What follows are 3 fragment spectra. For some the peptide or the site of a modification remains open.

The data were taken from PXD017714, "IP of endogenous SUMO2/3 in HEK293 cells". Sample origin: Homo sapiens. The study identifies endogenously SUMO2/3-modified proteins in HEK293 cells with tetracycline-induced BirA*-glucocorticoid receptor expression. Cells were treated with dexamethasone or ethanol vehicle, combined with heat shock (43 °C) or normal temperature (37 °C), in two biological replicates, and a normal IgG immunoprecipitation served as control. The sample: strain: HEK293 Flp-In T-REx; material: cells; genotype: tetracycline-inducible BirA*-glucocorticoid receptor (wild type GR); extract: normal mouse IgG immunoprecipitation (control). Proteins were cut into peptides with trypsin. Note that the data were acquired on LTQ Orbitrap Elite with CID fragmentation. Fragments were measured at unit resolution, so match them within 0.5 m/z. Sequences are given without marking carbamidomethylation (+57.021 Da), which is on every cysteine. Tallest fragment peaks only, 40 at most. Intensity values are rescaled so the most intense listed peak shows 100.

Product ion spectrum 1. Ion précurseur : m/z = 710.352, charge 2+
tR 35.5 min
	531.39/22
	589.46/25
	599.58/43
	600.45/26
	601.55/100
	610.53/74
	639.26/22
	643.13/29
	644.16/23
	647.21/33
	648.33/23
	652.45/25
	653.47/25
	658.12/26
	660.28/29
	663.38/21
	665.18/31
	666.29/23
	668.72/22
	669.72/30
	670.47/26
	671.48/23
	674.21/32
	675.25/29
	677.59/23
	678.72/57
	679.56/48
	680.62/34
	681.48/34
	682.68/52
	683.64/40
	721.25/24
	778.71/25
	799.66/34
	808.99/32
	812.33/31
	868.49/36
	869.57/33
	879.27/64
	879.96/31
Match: SLHTLFGDELCK
Estimated confidence: 0.40
Labelled peaks: 610.53: y10^2, 721.25: y6, 868.49: y7

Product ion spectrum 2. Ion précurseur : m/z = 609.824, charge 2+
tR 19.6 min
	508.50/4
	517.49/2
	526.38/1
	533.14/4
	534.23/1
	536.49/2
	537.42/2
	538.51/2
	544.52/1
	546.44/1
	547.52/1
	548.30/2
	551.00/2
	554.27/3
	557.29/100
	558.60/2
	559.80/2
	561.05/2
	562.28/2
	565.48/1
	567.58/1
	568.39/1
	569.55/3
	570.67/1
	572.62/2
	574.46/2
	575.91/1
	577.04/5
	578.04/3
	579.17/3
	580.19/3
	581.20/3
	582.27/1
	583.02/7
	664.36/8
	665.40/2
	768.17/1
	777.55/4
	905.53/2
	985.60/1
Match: not identified

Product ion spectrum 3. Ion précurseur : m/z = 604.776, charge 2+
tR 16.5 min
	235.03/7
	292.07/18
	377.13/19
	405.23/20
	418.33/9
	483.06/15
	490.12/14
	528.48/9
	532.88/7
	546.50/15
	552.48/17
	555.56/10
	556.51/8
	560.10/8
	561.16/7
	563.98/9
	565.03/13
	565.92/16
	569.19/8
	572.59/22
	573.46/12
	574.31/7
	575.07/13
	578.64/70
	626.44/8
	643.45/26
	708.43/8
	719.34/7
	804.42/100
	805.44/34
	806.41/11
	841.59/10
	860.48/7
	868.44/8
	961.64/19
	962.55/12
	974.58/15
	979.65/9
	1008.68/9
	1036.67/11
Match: unassigned